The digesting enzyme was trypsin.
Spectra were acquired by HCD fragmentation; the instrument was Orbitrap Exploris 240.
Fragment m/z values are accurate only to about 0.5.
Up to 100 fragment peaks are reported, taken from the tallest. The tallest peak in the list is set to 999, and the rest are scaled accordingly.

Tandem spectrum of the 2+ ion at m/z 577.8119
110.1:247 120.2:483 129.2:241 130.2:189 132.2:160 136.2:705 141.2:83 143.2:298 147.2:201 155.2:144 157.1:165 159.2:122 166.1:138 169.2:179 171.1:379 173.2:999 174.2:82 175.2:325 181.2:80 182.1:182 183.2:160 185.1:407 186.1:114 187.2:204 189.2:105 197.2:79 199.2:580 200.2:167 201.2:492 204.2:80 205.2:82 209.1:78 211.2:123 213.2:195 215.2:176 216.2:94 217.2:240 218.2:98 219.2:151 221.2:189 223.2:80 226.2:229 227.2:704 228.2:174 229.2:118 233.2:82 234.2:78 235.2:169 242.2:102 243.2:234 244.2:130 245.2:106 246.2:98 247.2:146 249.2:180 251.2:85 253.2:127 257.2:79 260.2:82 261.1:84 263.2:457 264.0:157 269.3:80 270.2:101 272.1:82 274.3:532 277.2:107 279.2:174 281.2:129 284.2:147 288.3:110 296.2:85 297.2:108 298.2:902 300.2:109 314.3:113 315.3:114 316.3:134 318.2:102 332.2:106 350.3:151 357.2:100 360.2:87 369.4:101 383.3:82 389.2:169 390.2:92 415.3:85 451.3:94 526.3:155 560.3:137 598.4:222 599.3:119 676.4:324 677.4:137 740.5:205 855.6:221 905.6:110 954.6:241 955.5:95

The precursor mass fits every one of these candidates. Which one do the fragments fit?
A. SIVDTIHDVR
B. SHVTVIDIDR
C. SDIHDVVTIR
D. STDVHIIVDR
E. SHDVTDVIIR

Option A.

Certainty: 99%
Peak assignments:
y1 +R 175.2
y2 +V 274.3
y3 +D 389.2
y4 +H 526.3
y6 +TI 740.5
y7 +D 855.6
y8 +V 954.6
b2 +SI 201.2
b3 +V 300.2
b4 +D 415.3
y2-NH3 257.2
a2 173.2
imm(H) 110.1
y8 isotope 955.5